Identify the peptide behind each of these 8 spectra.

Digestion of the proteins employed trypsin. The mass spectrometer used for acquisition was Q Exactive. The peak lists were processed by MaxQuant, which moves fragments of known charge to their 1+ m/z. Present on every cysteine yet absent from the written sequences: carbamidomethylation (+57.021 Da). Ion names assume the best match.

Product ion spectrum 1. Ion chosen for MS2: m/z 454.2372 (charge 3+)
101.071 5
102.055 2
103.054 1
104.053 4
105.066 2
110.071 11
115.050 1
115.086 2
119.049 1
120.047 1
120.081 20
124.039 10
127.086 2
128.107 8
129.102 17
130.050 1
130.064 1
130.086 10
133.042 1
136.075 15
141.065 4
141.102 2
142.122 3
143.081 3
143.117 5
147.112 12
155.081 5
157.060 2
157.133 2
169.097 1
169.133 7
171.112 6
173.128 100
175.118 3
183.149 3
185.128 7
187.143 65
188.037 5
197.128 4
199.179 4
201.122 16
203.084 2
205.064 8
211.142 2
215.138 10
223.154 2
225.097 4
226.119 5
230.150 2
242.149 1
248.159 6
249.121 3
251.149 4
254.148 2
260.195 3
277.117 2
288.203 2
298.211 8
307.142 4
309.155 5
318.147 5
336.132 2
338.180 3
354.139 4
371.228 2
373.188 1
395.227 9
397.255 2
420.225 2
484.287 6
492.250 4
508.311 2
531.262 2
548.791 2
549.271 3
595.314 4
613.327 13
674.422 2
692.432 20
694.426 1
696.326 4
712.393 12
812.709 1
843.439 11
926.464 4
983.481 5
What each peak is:
m/z 147.11: y1 +K
m/z 260.20: y2 +L
m/z 397.26: y3 +H
m/z 484.29: y4 +S
m/z 613.33: y5 +E
m/z 712.39: y6 +V
m/z 843.44: y7 +M
m/z 201.12: b2 +SI
m/z 371.23: b4 +IG
m/z 129.10: y1-H2O
m/z 130.09: y1-NH3
m/z 595.31: y5-H2O
m/z 173.13: a2
m/z 318.15: IGM(+15.99) internal
m/z 336.13: ESH-H2O internal
m/z 338.18: SHL internal
m/z 354.14: ESH internal
m/z 102.06: E immonium
m/z 104.05: M immonium
m/z 110.07: H immonium
Top hit: SIIGM(+15.99)MVESHLK (95%)
PTMs: oxidation on M5
Theoretical neutral mass: 1359.6890 Da
Bond coverage: 9 of 11
Neutral mass: 1359.690 Da

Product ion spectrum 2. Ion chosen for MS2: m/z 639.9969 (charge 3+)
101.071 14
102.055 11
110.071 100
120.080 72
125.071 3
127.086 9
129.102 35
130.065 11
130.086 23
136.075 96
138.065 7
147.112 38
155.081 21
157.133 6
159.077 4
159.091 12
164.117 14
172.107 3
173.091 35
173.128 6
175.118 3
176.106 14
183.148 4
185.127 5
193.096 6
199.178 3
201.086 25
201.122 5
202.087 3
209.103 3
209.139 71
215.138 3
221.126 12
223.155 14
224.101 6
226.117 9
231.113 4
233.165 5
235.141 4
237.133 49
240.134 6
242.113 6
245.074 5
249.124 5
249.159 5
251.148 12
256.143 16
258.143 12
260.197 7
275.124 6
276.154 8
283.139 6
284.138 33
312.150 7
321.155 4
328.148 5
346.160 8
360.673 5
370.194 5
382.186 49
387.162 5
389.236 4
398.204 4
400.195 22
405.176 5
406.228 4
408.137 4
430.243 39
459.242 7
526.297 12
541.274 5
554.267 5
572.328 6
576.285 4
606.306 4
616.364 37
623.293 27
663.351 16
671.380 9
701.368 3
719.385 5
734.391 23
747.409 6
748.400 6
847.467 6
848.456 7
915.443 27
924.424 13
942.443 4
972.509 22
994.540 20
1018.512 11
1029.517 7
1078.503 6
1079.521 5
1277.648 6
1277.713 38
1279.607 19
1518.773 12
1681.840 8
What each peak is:
m/z 147.11: y1 +K
m/z 276.15: y2 +E
m/z 389.24: y3 +I
m/z 526.30: y4 +H
m/z 663.35: y5 +H
m/z 734.39: y6 +A
m/z 847.47: y7 +I
m/z 994.54: y8 +F
m/z 1518.77: y13
m/z 1681.84: y14 +Y
m/z 237.13: b2 +HV
m/z 400.20: b3 +Y
m/z 249.12: b4++ +P
m/z 554.27: b5 +G
m/z 321.16: b6++ +S
m/z 924.42: b8 +PW
m/z 129.10: y1-H2O
m/z 130.09: y1-NH3
m/z 258.14: y2-H2O
m/z 130.07: y2-NH3++
m/z 382.19: b3-H2O
m/z 623.29: b6-H2O
m/z 312.15: b6-H2O++
m/z 360.67: b7-H2O++
m/z 209.14: a2
m/z 127.09: PG-CO internal
m/z 155.08: PG internal
m/z 157.13: IA-CO internal
m/z 185.13: IA internal
m/z 209.10: AH internal
m/z 223.16: HI-CO internal
m/z 224.10: PGS-H2O internal
m/z 242.11: PGS internal
m/z 251.15: HI internal
m/z 256.14: PW-CO internal
m/z 275.12: HH internal
m/z 284.14: PW internal
m/z 346.16: AHH internal
m/z 405.18: YPGS internal
m/z 459.24: IAHH internal
m/z 102.06: E immonium
m/z 110.07: H immonium
m/z 120.08: F immonium
m/z 136.08: Y immonium
m/z 159.09: W immonium
Top hit: HVYPGSPWFIAHHIEK (99%)
PTMs: none
Theoretical neutral mass: 1916.9686 Da
Bond coverage: 13 of 15
Neutral mass: 1916.969 Da

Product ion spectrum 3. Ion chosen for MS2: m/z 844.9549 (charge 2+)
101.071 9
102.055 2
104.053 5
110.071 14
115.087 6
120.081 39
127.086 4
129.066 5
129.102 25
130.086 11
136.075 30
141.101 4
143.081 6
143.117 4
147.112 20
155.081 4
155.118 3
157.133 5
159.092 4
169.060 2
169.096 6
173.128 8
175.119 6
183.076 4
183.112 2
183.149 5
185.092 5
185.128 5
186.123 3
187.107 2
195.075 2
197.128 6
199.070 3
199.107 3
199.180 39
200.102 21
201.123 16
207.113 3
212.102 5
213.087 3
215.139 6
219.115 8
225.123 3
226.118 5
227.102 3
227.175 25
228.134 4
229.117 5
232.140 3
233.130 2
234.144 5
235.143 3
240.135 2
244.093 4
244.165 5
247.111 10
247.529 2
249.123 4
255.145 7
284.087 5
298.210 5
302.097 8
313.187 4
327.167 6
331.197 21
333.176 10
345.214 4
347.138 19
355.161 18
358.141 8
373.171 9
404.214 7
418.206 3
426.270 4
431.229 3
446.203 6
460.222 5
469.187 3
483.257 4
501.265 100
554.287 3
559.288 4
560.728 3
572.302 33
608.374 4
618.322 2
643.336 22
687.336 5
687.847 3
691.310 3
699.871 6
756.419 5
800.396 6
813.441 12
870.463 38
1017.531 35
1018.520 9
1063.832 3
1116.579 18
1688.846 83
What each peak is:
m/z 147.11: y1 +K
m/z 333.18: y3 +GE
m/z 404.21: y4 +A
m/z 501.27: y5 +P
m/z 572.30: y6 +A
m/z 643.34: y7 +A
m/z 756.42: y8 +I
m/z 813.44: y9 +G
m/z 870.46: y10 +G
m/z 1017.53: y11 +F
m/z 227.18: b2 +LI
m/z 298.21: b3 +A
m/z 426.27: b4 +Q
m/z 129.10: y1-H2O
m/z 130.09: y1-NH3
m/z 483.26: y5-H2O
m/z 554.29: y6-H2O
m/z 608.37: b6-CH4SO
m/z 199.18: a2
m/z 115.09: AA-CO internal
m/z 129.07: AG internal
m/z 141.10: AP-CO internal
m/z 143.08: AA internal
m/z 157.13: IA-CO internal
m/z 169.10: AP internal
m/z 185.13: IA internal
m/z 200.10: AQ internal
m/z 219.12: M(+15.99)V-CO internal
m/z 226.12: PAG internal
m/z 228.13: GGI internal
m/z 240.14: AAP internal
m/z 247.11: M(+15.99)V internal
m/z 313.19: IAQ internal
m/z 347.14: AQM(+15.99) internal
m/z 355.16: PAGE internal
m/z 446.20: AQM(+15.99)V internal
m/z 460.22: IAQM(+15.99) internal
m/z 101.07: Q immonium
m/z 102.06: E immonium
m/z 104.05: M immonium
m/z 120.08: F immonium
Top hit: LIAQM(+15.99)VFGGIAAPAGEK (99%)
PTMs: oxidation on M5
Theoretical neutral mass: 1687.8967 Da
Bond coverage: 13 of 16
Neutral mass: 1687.895 Da

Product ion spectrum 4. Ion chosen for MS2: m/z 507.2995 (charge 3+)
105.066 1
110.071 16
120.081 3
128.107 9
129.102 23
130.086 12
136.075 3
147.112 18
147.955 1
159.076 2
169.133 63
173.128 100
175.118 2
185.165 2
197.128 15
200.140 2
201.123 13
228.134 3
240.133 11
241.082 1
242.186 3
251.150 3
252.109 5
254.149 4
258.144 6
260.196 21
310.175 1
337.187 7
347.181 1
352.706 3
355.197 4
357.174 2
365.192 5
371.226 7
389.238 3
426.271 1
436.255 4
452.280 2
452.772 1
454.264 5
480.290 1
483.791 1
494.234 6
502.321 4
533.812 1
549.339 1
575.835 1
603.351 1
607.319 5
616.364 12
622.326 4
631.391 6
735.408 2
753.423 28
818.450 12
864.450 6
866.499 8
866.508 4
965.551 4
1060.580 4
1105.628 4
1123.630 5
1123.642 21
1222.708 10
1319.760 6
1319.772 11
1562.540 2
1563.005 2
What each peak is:
m/z 147.11: y1 +K
m/z 260.20: y2 +L
m/z 389.24: y3 +E
m/z 502.32: y4 +I
m/z 616.36: y5 +N
m/z 753.42: y6 +H
m/z 866.51: y7 +I
m/z 533.81: y9++ +TV
m/z 1123.64: y10 +G
m/z 1222.71: y11 +V
m/z 1319.77: y12 +P
m/z 201.12: b2 +SI
m/z 454.26: b5 +PVG
m/z 129.10: y1-H2O
m/z 130.09: y1-NH3
m/z 242.19: y2-H2O
m/z 371.23: y3-H2O
m/z 735.41: y6-H2O
m/z 1105.63: y10-H2O
m/z 603.35: y11-NH3++
m/z 436.26: b5-H2O
m/z 173.13: a2
m/z 426.27: a5
m/z 159.08: GT internal
m/z 169.13: PV-CO internal
m/z 197.13: PV internal
m/z 200.14: NI-CO internal
m/z 228.13: NI internal
m/z 240.13: VGT-H2O internal
m/z 251.15: IH internal
m/z 252.11: HN internal
m/z 254.15: PVG internal
m/z 258.14: VGT internal
m/z 355.20: PVGT internal
m/z 357.17: NIE internal
m/z 365.19: IHN internal
m/z 494.23: HNIE internal
m/z 110.07: H immonium
Top hit: SIPVGTVIHNIELK (99%)
PTMs: none
Theoretical neutral mass: 1518.8770 Da
Bond coverage: 11 of 13
Neutral mass: 1518.877 Da

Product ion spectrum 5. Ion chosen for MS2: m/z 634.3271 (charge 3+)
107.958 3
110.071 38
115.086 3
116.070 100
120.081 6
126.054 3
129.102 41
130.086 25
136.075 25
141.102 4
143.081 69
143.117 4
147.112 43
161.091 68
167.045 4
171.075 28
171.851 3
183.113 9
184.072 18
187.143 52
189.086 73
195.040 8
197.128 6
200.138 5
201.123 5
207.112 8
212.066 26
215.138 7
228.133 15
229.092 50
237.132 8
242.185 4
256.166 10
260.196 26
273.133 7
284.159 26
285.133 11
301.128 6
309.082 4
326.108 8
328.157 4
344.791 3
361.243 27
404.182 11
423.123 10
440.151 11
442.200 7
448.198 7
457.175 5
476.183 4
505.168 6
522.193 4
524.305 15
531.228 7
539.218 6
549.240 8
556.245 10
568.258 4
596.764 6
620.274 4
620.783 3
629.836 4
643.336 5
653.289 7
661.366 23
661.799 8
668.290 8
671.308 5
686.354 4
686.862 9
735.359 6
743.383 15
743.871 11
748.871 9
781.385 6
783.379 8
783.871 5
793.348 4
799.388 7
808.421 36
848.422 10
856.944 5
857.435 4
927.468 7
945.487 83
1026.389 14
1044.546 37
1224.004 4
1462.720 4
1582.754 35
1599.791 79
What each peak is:
m/z 147.11: y1 +K
m/z 260.20: y2 +L
m/z 361.24: y3 +T
m/z 524.31: y4 +Y
m/z 661.37: y5 +H
m/z 808.42: y6 +F
m/z 945.49: y7 +H
m/z 1044.55: y8 +V
m/z 686.35: y11++ +NNV
m/z 743.38: y12++ +N
m/z 1599.79: y13 +N
m/z 856.94: y14++ +I
m/z 189.09: b2 +ST
m/z 129.10: y1-H2O
m/z 130.09: y1-NH3
m/z 242.19: y2-H2O
m/z 927.47: y7-H2O
m/z 1582.75: y13-NH3
m/z 848.42: y14-NH3++
m/z 171.08: b2-H2O
m/z 284.16: b3-H2O
m/z 161.09: a2
m/z 187.14: TI-CO internal
m/z 197.13: TI-H2O internal
m/z 200.14: IN-CO internal
m/z 215.14: TI internal
m/z 228.13: IN internal
m/z 229.09: NN internal
m/z 237.13: VH internal
m/z 273.13: HY-CO internal
m/z 285.13: HF internal
m/z 301.13: HY internal
m/z 328.16: NNV internal
m/z 442.20: NNNV internal
m/z 448.20: FHY internal
m/z 457.18: NNNN internal
m/z 549.24: FHYT internal
m/z 110.07: H immonium
m/z 120.08: F immonium
m/z 136.08: Y immonium
Top hit: STINNNNVVHFHYTLK (99%)
PTMs: none
Theoretical neutral mass: 1899.9591 Da
Bond coverage: 12 of 15
Neutral mass: 1899.959 Da

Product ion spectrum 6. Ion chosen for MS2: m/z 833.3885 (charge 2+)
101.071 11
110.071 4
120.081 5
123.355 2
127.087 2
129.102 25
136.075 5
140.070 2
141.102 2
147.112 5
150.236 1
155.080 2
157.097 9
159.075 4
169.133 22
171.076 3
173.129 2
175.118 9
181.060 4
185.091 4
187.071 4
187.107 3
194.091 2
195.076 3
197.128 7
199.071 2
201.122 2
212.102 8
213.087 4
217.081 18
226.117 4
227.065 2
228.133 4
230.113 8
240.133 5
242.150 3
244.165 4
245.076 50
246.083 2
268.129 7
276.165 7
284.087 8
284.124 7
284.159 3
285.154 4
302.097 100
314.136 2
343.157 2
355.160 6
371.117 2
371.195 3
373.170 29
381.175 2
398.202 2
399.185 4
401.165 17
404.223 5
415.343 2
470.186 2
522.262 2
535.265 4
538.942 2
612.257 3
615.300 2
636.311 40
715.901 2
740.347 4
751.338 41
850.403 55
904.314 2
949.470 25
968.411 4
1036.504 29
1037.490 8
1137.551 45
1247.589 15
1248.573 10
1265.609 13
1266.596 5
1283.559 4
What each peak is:
m/z 175.12: y1 +R
m/z 276.17: y2 +T
m/z 404.22: y3 +Q
m/z 535.27: y4 +M
m/z 636.31: y5 +T
m/z 751.34: y6 +D
m/z 850.40: y7 +V
m/z 949.47: y8 +V
m/z 1036.50: y9 +S
m/z 1137.55: y10 +T
m/z 1265.61: y11 +Q
m/z 245.08: b2 +DE
m/z 302.10: b3 +G
m/z 401.17: b4 +V
m/z 1247.59: y11-H2O
m/z 1248.57: y11-NH3
m/z 227.07: b2-H2O
m/z 284.09: b3-H2O
m/z 612.26: b6-H2O
m/z 217.08: a2
m/z 373.17: a4
m/z 129.10: GV-CO internal
m/z 157.10: GV internal
m/z 159.08: EG-CO internal
m/z 187.07: EG internal
m/z 187.11: SV internal
m/z 212.10: QT-H2O internal
m/z 228.13: VQ internal
m/z 230.11: QT internal
m/z 285.15: GVQ internal
m/z 101.07: Q immonium
Top hit: DEGVQTSVVDTMQTR (99%)
PTMs: none
Theoretical neutral mass: 1664.7676 Da
Bond coverage: 13 of 14
Neutral mass: 1664.762 Da

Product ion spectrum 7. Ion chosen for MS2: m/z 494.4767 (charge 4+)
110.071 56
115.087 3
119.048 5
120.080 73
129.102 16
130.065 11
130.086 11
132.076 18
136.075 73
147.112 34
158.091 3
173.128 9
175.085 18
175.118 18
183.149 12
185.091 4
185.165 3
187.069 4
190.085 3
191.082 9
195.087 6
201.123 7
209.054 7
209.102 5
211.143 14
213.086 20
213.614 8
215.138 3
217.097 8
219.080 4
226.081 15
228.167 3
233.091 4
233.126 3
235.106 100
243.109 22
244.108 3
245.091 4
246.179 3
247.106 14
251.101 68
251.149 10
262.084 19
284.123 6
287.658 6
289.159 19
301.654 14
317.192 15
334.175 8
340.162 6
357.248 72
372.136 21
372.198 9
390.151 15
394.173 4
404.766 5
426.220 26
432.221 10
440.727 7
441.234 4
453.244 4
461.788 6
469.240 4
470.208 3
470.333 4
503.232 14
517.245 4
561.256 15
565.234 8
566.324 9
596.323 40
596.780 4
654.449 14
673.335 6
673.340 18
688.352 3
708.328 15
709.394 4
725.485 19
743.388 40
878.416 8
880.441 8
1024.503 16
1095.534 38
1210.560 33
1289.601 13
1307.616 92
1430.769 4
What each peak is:
m/z 175.12: y1 +R
m/z 289.16: y3 +GG
m/z 426.22: y4 +H
m/z 213.61: y4++
m/z 596.32: y6 +GI
m/z 743.39: y7 +F
m/z 372.20: y7++
m/z 880.44: y8 +H
m/z 440.73: y8++
m/z 469.24: y9++ +G
m/z 1024.50: y10 +S
m/z 1095.53: y11 +A
m/z 1210.56: y12 +D
m/z 1307.62: y13 +P
m/z 158.09: y1-NH3
m/z 432.22: y8-NH3++
m/z 596.78: y12-H2O++
m/z 1289.60: y13-H2O
m/z 245.09: b2-H2O
m/z 235.11: a2
m/z 185.09: PD-CO internal
m/z 187.07: DA internal
m/z 195.09: GH internal
m/z 213.09: PD internal
m/z 243.11: NQ internal
m/z 251.15: IH internal
m/z 284.12: PDA internal
m/z 565.23: PDASGH internal
m/z 110.07: H immonium
m/z 120.08: F immonium
m/z 136.08: Y immonium
Top hit: DFNQYPDASGHFGIHGGR (99%)
PTMs: none
Theoretical neutral mass: 1973.8769 Da
Bond coverage: 11 of 17
Neutral mass: 1973.878 Da

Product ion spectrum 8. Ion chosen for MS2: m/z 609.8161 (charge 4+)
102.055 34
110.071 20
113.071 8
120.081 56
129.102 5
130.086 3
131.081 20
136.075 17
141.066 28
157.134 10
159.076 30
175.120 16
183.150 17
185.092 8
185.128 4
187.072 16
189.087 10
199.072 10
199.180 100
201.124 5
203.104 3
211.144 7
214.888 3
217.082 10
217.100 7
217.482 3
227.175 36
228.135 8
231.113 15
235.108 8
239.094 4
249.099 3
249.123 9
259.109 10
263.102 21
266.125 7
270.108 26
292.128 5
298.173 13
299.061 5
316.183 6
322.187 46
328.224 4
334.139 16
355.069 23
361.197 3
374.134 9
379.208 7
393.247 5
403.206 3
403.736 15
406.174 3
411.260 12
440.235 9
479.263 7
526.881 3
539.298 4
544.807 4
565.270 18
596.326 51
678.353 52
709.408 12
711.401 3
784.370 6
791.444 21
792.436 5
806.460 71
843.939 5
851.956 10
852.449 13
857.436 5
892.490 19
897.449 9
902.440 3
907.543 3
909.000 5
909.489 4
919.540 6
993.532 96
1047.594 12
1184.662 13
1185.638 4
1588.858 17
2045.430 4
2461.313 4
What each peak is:
m/z 175.12: y1 +R
m/z 440.24: y3 +QH
m/z 539.30: y4 +V
m/z 596.33: y5 +G
m/z 709.41: y6 +I
m/z 806.46: y7 +P
m/z 403.74: y7++
m/z 919.54: y8 +L
m/z 1047.59: y9 +Q
m/z 1184.66: y10 +H
m/z 1588.86: y13 +YQL
m/z 851.96: y14++ +N
m/z 159.08: b2 +AS
m/z 141.07: b2-H2O
m/z 270.11: b3-H2O
m/z 131.08: a2
m/z 334.14: FDA internal
m/z 379.21: QLH internal
m/z 102.06: E immonium
m/z 110.07: H immonium
m/z 120.08: F immonium
m/z 136.08: Y immonium
Top hit: ASEFDALNYQLHQLPIGVQHR (99%)
PTMs: none
Theoretical neutral mass: 2435.2346 Da
Bond coverage: 12 of 20
Neutral mass: 2435.235 Da